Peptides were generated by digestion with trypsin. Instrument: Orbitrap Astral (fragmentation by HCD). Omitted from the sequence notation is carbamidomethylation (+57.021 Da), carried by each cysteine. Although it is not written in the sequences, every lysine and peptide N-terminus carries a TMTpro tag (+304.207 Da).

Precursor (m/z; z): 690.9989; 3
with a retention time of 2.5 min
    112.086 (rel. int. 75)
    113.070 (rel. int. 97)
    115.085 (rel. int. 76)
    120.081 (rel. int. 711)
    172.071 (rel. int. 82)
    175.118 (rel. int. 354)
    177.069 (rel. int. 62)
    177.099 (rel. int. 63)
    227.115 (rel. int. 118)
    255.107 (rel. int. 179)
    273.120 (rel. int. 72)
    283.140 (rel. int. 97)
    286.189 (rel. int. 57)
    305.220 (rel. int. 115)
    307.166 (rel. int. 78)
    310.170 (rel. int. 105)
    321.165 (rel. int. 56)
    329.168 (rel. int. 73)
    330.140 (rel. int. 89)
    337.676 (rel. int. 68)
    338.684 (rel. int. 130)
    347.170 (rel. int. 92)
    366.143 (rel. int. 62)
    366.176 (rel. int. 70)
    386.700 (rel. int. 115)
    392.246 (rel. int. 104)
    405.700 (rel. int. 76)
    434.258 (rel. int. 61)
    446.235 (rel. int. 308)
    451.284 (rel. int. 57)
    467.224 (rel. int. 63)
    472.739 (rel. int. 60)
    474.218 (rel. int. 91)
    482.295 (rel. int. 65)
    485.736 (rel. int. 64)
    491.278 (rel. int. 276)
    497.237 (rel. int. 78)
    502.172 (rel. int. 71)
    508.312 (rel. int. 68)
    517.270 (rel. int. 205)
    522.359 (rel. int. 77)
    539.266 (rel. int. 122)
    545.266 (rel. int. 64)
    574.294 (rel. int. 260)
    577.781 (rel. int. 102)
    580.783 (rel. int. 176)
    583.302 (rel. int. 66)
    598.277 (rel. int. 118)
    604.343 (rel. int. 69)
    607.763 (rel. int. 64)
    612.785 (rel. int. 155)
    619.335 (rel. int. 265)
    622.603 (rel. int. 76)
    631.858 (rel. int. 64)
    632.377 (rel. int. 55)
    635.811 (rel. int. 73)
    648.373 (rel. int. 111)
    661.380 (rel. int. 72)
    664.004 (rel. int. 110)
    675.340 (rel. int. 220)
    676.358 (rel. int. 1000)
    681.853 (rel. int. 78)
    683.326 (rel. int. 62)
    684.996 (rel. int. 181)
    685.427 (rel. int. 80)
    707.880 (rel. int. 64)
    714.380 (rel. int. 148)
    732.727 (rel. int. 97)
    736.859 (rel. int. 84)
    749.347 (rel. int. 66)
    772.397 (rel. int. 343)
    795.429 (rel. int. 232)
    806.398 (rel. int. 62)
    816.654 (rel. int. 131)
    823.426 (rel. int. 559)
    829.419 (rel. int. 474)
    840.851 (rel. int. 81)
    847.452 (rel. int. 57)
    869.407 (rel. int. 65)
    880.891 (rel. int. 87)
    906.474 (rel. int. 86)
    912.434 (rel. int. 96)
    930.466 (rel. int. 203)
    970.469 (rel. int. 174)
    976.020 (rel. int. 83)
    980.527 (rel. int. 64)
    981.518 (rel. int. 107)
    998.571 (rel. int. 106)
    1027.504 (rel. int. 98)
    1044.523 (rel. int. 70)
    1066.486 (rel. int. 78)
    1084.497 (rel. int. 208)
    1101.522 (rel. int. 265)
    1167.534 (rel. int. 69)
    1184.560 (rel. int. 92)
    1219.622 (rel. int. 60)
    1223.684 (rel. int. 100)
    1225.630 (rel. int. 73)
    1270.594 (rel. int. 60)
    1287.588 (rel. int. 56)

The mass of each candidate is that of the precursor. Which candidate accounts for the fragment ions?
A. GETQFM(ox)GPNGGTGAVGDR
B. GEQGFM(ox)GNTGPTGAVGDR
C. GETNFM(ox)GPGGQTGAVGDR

It is B, GEQGFM(ox)GNTGPTGAVGDR. Looking at matched b and y ions, we get 7 for A, 18 for B and 8 for C.

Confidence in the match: almost certain, 99%
Fragment matches:
imm. R-NH3: 112.086
imm. F: 120.081
int(GN): 172.071
y1: 175.118
y2-NH3: 273.120
y7-H2O++: 329.168
y3-NH3: 330.140
y3: 347.170
y8++: 386.700
y4: 446.235
b2: 491.278
y5: 517.270
y6: 574.294
b3: 619.335
y7: 675.340
b4: 676.358
prec-H2O+++: 684.996
y8: 772.397
a5: 795.429
b5-NH3: 806.398
b5: 823.426
y9: 829.419
y10: 930.466
b6: 970.469
b7: 1027.504
y11: 1044.523
y12-NH3: 1084.497
y12: 1101.522
y13-CH4SO: 1184.560